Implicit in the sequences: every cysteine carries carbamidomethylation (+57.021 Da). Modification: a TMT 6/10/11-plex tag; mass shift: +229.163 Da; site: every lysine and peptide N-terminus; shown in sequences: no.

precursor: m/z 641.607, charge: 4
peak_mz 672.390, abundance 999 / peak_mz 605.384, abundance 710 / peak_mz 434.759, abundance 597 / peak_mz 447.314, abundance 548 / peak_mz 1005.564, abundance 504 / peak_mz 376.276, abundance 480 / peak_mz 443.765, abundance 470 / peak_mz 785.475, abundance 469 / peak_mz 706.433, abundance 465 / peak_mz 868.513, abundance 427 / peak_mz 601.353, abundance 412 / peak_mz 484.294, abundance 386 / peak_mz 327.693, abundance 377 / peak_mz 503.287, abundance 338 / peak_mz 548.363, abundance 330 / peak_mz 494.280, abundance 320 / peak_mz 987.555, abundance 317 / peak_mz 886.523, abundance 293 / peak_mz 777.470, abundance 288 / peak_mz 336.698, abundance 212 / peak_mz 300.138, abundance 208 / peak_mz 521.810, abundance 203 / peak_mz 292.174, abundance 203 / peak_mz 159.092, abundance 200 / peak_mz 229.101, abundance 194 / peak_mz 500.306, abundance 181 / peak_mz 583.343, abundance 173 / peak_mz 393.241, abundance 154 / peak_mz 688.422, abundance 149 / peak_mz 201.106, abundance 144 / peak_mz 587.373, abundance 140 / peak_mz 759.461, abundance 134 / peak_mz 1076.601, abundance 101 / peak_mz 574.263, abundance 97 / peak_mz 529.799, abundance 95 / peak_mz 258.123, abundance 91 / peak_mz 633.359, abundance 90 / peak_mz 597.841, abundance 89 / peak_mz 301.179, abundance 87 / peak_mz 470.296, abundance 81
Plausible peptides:
- AAQTALTVGSTAWAPMATGTAK (near certain, 99%)
Mods: only the fixed ones
Elemental formula: C107[13C]8H189N27[15N]2O34S
Calculated monoisotopic mass: 2562.3882 Da
Order taken from the database: A1-Q3, V8-W13, P15-M16
Peaks accounted for:
mz,ion
376.28,y1
447.31,y2
548.36,y3
605.38,y4
706.43,y5
777.47,y6
1005.56,y8
503.29,y8++
1076.60,y9
500.31,b3
601.35,b4
672.39,b5
785.48,b6
886.52,b7
587.37,y4-H2O
688.42,y5-H2O
759.46,y6-H2O
987.56,y8-H2O
494.28,y8-H2O++
529.80,y9-H2O++
583.34,b4-H2O
868.51,b7-H2O
201.11,internal PM-CO
229.10,internal PM
258.12,internal AW
300.14,internal APM
159.09,imm W

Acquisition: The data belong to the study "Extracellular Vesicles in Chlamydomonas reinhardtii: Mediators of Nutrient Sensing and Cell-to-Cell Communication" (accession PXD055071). Sample source (organism): Chlamydomonas reinhardtii. Enzyme used for proteolysis: trypsin. Acquisition: HCD on Orbitrap Fusion.